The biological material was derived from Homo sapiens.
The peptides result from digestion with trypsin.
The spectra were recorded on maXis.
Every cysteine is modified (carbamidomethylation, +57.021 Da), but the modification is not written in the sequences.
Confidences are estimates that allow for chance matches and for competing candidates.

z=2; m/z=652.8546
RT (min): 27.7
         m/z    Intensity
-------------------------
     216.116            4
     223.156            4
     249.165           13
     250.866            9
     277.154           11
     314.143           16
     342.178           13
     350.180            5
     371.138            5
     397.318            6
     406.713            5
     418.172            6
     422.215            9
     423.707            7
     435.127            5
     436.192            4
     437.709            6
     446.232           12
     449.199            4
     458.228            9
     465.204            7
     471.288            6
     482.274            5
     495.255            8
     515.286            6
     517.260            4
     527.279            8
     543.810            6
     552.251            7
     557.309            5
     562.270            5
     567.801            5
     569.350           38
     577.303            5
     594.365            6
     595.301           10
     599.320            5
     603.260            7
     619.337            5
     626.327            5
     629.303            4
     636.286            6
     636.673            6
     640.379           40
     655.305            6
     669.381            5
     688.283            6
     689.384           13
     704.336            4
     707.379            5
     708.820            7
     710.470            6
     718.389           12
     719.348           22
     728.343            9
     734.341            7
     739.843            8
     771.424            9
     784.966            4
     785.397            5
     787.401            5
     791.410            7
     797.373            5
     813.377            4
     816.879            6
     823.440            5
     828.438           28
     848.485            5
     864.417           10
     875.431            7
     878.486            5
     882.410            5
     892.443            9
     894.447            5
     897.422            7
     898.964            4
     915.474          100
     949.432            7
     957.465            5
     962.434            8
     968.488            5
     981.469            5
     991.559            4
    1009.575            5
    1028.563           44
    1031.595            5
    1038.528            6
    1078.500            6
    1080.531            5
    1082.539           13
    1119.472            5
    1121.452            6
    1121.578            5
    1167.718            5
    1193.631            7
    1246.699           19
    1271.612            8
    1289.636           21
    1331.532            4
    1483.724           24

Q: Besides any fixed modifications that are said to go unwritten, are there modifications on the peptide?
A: No modifications to list.

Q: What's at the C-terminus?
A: L/I (leucine or isoleucine).

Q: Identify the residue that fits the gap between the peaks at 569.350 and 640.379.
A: The match is alanine (A): gap 71.029, residue mass 71.037.

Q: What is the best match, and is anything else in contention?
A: IYISGMAPRPSL, almost certain

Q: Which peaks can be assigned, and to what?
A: {"y5+": 569.350, "y6+": 640.379, "y7+": 771.424, "y8+": 828.438, "y9+": 915.474, "y10+": 1028.563, "b2+": 277.154}

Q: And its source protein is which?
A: Vitronectin (VTN, P04004), residues 354 to 365.

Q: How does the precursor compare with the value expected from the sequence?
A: The theoretical value, m/z 652.8552, yields a relative error of -0.9 ppm.

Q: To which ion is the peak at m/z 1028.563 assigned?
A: m/z 1028.563 corresponds to y10+, i.e. the last 10 residues (ISGMAPRPSL), charge 1+.

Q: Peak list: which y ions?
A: y5, y6, y7, y8, y9 and y10.